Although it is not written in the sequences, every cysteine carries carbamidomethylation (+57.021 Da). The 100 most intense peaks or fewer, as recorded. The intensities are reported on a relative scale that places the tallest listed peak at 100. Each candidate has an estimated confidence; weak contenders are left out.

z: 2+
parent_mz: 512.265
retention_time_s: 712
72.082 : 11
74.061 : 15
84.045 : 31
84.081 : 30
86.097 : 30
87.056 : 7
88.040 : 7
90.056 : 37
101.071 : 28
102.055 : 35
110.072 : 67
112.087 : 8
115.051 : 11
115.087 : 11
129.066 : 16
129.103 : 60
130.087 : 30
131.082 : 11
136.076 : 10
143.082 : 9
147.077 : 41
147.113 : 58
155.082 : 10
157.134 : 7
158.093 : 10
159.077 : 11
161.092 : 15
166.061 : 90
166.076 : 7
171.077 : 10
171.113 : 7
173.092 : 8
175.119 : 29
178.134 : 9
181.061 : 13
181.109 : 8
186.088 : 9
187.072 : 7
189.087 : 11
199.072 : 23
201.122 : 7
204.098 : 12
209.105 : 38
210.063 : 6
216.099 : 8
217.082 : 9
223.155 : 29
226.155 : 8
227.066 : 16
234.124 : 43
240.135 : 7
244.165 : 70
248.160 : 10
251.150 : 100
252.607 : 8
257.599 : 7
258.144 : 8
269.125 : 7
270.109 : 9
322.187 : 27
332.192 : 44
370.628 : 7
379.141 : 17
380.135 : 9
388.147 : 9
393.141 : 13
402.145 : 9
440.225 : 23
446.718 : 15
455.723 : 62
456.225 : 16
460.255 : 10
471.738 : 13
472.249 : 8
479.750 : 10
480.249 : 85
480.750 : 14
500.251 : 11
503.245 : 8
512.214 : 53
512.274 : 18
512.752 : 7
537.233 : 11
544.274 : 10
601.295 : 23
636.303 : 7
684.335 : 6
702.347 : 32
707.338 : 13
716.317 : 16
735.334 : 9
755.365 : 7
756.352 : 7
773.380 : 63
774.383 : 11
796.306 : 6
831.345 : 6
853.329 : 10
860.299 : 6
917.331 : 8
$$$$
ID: IHATGPDGQK
Estimated confidence: 0.99
Modified residues: none | Formula: C43H70N14O15 | Calculated mass: 1022.5145 Da | Matched intensity: 42% | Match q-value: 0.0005 | From protein: Calponin-homology (CH) domain-containing protein (fln-2, D0VWL6) | Position in protein: 3062-3071 | Neutral mass: 1022.515 Da | Order not shown by the fragments: P6-D7, G8-Q9
Labelled peaks: 147.113 y1 +K, 332.192 y3 +GQ, 544.274 y5 +PD, 601.295 y6 +G, 702.347 y7 +T, 773.380 y8 +A, 455.723 y9^2+ +H, 251.150 b2 +IH, 322.187 b3 +A, 129.103 y1-H2O, 130.087 y1-NH3, 258.144 y2-NH3, 684.335 y7-H2O, 755.365 y8-H2O, 756.352 y8-NH3, 446.718 y9-H2O^2+, 223.155 a2, 270.109 int. GPD, 74.061 imm. T, 84.045 imm. Q-NH3, 84.081 imm. K-NH3, 86.097 imm. L/I, 88.040 imm. D, 101.071 imm. Q, 110.072 imm. H, 456.225 y9^2+ isotope, 774.383 y8 isotope

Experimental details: Organisms in this study: Caenorhabditis elegans and Homo sapiens. The digestion used trypsin. The measurements used Q Exactive HF as the mass spectrometer and HCD for fragmentation.